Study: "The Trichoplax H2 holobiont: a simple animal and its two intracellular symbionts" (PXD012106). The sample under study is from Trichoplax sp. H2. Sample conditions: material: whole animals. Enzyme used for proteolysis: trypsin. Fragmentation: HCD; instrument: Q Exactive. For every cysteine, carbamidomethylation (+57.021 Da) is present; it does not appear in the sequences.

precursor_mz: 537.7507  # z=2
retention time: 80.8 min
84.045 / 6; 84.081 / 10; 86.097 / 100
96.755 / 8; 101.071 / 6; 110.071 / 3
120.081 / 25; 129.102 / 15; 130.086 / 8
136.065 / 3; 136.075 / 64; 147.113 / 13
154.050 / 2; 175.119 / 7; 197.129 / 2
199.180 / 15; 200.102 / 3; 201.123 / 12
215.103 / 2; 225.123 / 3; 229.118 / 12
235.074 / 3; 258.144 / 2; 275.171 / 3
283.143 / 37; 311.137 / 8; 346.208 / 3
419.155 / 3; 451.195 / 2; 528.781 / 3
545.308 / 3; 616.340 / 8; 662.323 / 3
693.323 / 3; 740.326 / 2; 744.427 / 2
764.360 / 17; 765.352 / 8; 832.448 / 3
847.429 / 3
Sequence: YFASEMAQK [0.99]
Chemical formula: C48H71N11O15S
Theoretical neutral mass: 1073.4852 Da
Mass error: +1.5 ppm
From protein: Short/branched chain specific acyl-CoA dehydrogenase, mitochondrial (TRIADDRAFT_58518, B3S2X4)
Residues the ladder does not order: Y1-F2, S4-M6
Assignments:
84.045	imm E-H2O
84.081	imm K-NH3
101.071	imm Q
120.081	imm F
129.102	y1-H2O+
130.086	y1-NH3+
136.075	imm Y
147.113	y1+
200.102	internal AQ
258.144	y2-NH3+
275.171	y2+
283.143	a2+
311.137	b2+
346.208	y3+
451.195	b4-H2O+
693.323	y6+
764.360	y7+